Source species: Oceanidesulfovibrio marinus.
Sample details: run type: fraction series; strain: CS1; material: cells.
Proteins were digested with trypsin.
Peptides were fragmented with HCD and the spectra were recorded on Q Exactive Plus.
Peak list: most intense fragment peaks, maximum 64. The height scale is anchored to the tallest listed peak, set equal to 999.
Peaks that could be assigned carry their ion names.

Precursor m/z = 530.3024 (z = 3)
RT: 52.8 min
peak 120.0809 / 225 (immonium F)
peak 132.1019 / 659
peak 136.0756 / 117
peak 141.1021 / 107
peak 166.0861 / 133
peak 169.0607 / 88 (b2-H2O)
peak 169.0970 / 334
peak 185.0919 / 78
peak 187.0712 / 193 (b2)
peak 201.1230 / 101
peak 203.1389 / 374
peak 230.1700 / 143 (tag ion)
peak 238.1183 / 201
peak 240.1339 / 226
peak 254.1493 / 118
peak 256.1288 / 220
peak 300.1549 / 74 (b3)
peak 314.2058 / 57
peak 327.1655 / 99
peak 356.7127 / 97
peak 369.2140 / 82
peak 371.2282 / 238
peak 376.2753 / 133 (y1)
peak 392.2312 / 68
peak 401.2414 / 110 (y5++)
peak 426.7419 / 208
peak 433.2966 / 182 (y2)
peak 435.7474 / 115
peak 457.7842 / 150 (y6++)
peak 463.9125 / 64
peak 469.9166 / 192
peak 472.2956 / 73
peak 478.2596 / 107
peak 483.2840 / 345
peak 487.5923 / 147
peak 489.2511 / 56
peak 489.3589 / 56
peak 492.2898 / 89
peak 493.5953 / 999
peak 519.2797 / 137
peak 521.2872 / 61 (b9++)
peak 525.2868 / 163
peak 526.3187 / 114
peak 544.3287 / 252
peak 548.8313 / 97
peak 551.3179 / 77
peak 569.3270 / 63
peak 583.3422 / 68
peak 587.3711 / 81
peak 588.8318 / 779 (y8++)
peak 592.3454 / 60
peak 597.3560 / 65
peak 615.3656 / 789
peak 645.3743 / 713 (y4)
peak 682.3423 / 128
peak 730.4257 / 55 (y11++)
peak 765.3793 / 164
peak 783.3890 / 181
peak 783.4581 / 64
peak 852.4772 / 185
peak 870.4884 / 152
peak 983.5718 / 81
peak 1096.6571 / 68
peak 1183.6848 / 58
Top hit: EGILDFLRPDGK(tmt)
Posterior probability: 0.99
Precursor error: +1.9 ppm | Explained intensity: 25% | Organism: Oceanidesulfovibrio marinus | Observed mass: 1587.885 Da | Order not fixed by the main ion series: D5-F6